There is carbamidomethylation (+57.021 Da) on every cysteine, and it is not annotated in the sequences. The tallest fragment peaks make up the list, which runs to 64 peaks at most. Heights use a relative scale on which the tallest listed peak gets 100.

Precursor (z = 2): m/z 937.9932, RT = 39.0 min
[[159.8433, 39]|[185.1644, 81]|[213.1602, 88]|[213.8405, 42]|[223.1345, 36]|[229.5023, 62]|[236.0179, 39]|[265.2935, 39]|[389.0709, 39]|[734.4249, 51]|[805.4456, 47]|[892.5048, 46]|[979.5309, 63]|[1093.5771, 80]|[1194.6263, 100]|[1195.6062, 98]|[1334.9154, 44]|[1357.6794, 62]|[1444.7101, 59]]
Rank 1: VIFASYTNSSALDFIAR, probability 99%
PTMs: none
Calculated monoisotopic mass: 1873.9574 Da
Intensity explained: 61%
Cleavages seen: 9 of 16
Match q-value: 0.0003
Precursor neutral mass: 1873.972 Da
Assigned peaks: a2 = 185.1644, b2 = 213.1602, y6 = 734.4249, y7 = 805.4456, y8 = 892.5048, y9 = 979.5309, y10 = 1093.5771, y11 = 1194.6263, y12 = 1357.6794, y13 = 1444.7101

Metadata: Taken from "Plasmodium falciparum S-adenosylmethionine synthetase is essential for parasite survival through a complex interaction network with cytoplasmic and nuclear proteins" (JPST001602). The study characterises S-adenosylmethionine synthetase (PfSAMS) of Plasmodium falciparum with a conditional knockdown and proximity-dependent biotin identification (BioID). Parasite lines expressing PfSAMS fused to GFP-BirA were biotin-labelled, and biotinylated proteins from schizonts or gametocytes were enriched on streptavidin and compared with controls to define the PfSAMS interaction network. Conditions of this sample: organism: Plasmodium falciparum; strain: NF54; extract: streptavidin pull-down of biotinylated proteins; method: nanoLC-MS/MS Orbitrap Exploris 480 DDA positive mode. The proteins had been digested by trypsin. Frag. method: HCD.